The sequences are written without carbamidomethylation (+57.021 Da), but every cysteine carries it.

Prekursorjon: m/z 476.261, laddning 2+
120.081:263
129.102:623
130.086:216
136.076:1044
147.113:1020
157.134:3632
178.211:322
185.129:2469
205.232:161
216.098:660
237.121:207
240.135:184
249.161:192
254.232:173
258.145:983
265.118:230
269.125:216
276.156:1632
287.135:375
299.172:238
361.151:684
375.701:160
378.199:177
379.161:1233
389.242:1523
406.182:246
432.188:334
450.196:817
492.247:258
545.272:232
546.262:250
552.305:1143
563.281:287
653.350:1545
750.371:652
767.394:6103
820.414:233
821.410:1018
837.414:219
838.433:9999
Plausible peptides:
1) IANTYIEK, 99%
Modifications: none | Formula: C43H70N10O14 | Calculated mass: 950.5073 Da | Intensity explained: 93% | Bond coverage: 7 of 7 | Stretches of unproven order: none
Identified fragments:
ion	m/z
y1-H2O+	129.102
y1-NH3+	130.086
immonium Y	136.076
y1+	147.113
a2+	157.134
b2+	185.129
NT internal	216.098
y2-H2O+	258.145
TY internal	265.118
ANT-H2O internal	269.125
y2+	276.156
ANT internal	287.135
b3+	299.172
NTY-H2O internal	361.151
NTY internal	379.161
y3+	389.242
ANTY internal	450.196
NTYI internal	492.247
b5-H2O+	545.272
y4+	552.305
b5+	563.281
y5+	653.350
y6-NH3+	750.371
y6+	767.394
y7-H2O+	820.414
y7-NH3+	821.410
y7+	838.433

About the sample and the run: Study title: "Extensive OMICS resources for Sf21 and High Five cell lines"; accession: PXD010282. Species listed for the study: Spodoptera frugiperda and Trichoplusia ni. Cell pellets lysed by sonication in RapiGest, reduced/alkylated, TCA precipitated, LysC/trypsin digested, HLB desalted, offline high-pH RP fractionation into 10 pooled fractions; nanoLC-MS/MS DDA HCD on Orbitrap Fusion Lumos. Sample details: strain: High Five; material: cells; extract: tryptic peptides, high pH reversed-phase prefractionated; method: MaxQuant Andromeda peak list, HCD FTMS. The sample was digested using trypsin. Fragment peaks have been charge-reduced to 1+ wherever their charge could be determined.